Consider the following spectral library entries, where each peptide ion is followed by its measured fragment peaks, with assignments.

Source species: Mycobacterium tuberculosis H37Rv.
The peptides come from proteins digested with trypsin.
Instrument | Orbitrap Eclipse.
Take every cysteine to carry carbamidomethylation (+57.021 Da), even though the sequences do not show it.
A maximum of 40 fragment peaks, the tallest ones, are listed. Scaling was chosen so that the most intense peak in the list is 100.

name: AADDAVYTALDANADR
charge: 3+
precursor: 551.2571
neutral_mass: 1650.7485
productMz: [120.08, 129.10, 136.08, 157.13, 175.12, 181.65, 207.11, 235.11, 272.12, 302.10, 320.16, 322.19, 330.19, 351.19, 361.18, 365.20, 369.20, 373.13, 379.22, 383.21, 393.22, 444.17, 475.23, 505.24, 508.26, 521.27, 546.26, 618.32, 623.28, 634.35, 661.29, 694.31, 719.37, 733.42, 774.38, 781.35, 845.41, 847.45, 868.38, 946.46]
int: [21, 12, 16, 10, 20, 15, 100, 24, 12, 14, 15, 29, 10, 23, 7, 23, 18, 9, 9, 18, 10, 8, 17, 9, 13, 8, 35, 15, 22, 8, 57, 26, 26, 9, 25, 34, 17, 9, 100, 12]
label: [null, null, "Y immonium", null, "y1", null, null, null, null, "int(ADD)", null, null, null, null, "y3", null, null, "b4", null, null, null, "b5", "y4", null, null, null, "y5", null, null, null, "y6", null, null, null, "y7", null, "y8", null, null, "y9"]
Posterior probability: 99%